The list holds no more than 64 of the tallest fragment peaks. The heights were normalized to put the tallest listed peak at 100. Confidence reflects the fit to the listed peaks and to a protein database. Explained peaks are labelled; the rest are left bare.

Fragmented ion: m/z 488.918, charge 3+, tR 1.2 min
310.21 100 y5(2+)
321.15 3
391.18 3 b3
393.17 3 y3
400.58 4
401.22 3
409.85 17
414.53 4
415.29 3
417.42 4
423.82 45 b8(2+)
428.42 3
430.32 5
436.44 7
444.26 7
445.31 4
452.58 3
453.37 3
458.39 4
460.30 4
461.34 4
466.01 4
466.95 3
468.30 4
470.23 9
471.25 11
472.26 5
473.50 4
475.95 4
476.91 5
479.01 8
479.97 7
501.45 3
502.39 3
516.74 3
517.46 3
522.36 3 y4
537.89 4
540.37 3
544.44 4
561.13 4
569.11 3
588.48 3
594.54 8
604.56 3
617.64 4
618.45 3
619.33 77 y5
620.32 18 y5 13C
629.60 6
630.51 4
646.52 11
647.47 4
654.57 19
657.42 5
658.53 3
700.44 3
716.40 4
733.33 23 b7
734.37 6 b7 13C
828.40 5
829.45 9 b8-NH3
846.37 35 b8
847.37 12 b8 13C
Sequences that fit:
1) NYLGIDGIPEFAR 99%
Neutral mass: 1463.732 Da
Stretches of unproven order: N1-L3, G4-G7, F11-R13

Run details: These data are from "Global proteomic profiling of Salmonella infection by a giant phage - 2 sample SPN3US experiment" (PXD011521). The digesting enzyme was trypsin. The instrument in this experiment was LTQ Orbitrap Velos. Fragment masses are of low resolution, good to about 0.5 m/z.